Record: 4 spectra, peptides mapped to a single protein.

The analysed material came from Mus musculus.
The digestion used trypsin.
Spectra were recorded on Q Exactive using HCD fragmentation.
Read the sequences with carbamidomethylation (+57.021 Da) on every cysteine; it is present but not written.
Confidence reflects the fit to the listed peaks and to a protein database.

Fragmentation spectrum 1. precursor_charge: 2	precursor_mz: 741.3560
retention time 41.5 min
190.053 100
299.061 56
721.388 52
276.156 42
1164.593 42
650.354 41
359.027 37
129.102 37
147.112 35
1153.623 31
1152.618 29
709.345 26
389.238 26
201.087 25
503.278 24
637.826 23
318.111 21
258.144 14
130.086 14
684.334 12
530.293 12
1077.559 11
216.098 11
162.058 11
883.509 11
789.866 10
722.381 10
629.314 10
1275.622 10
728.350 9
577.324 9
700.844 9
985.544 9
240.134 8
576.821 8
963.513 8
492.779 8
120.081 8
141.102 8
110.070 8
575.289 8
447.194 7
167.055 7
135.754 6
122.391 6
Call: (ac)-M(ox)QSNK(gg)AFNLEK - 99%
Peak identities:
m/z 120.081: imm. F
m/z 129.102: y1-H2O
m/z 130.086: y1-NH3
m/z 147.112: y1
m/z 162.058: a1
m/z 190.053: b1
m/z 216.098: internal-QS
m/z 258.144: y2-H2O
m/z 276.156: y2
m/z 318.111: b2
m/z 389.238: y3
m/z 503.278: y4
m/z 575.289: internal-NK(gg)AF
m/z 637.826: y10-H2O^2
m/z 650.354: y5
m/z 721.388: y6
m/z 963.513: y7
m/z 1077.559: y8
m/z 1164.593: y9
m/z 1275.622: y10-NH3

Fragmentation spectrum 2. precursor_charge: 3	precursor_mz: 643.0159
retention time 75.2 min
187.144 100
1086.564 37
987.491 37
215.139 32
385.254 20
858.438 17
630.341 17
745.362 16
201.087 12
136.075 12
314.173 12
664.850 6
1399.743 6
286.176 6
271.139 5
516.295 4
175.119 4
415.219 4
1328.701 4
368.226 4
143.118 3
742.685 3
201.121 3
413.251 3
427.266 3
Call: TLAEIAK(gg)VELDNMPLR - 99%
Peak identities:
m/z 175.119: y1
m/z 187.144: a2
m/z 201.087: internal-AE
m/z 215.139: b2
m/z 286.176: b3
m/z 314.173: internal-LAE
m/z 368.226: y3-NH3
m/z 385.254: y3
m/z 413.251: internal-AK(gg)V
m/z 415.219: b4
m/z 427.266: internal-IAK(gg)
m/z 516.295: y4
m/z 630.341: y5
m/z 664.850: y10^2
m/z 745.362: y6
m/z 858.438: y7
m/z 987.491: y8
m/z 1086.564: y9
m/z 1328.701: y10
m/z 1399.743: y11

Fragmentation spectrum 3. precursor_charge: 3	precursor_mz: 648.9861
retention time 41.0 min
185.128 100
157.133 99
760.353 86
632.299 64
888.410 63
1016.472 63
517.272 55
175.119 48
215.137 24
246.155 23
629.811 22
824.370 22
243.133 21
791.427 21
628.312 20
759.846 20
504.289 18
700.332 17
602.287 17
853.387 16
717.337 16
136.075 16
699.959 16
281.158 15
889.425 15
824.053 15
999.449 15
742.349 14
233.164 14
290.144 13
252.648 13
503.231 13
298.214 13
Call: ALIEMEK(gg)QQQDQVDR - 99%
Peak identities:
m/z 157.133: a2
m/z 175.119: y1
m/z 185.128: b2
m/z 215.137: internal-IE-CO
m/z 243.133: internal-IE
m/z 290.144: y2
m/z 298.214: b3
m/z 517.272: y4
m/z 629.811: y9^2
m/z 632.299: y5
m/z 742.349: y6-H2O
m/z 759.846: y11^2
m/z 760.353: y6
m/z 824.370: y12^2
m/z 888.410: y7
m/z 999.449: y8-NH3
m/z 1016.472: y8

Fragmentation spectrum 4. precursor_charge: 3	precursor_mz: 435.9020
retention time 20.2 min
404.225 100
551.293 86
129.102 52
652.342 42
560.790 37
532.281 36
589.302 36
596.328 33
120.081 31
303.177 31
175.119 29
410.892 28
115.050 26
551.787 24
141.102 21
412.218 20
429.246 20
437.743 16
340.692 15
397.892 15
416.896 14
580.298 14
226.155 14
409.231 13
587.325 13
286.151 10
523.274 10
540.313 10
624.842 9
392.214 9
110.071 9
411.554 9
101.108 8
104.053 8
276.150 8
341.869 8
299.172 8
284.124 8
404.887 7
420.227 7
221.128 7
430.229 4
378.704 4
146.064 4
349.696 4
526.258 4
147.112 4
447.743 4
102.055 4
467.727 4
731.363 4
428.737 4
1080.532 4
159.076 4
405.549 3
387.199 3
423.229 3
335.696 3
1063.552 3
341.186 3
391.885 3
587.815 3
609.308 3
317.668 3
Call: KPGEK(gg)TFTQR - 99%
Peak identities:
m/z 101.108: a1
m/z 102.055: imm. E
m/z 120.081: imm. F
m/z 175.119: y1
m/z 226.155: b2
m/z 276.150: y4^2
m/z 284.124: internal-PGE
m/z 286.151: y2-NH3
m/z 303.177: y2
m/z 317.668: y5-H2O^2
m/z 387.199: y3-NH3
m/z 404.225: y3
m/z 412.218: b4
m/z 430.229: prec-NH3^3
m/z 447.743: y6^2
m/z 526.258: internal-PGEK(gg)
m/z 551.293: y4
m/z 580.298: y9-H2O^2
m/z 589.302: y9^2
m/z 652.342: y5
m/z 1080.532: y8

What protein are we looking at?
Non-POU domain-containing octamer-binding protein (Nono, Q99K48).

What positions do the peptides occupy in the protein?
MQSNKAFNLEK (1-11), KPGEKTFTQR (66-75), TLAEIAKVELDNMPLR (122-137), ALIEMEKQQQDQVDR (275-289).

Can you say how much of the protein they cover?
Out of 473 residues, 52; that is 11%.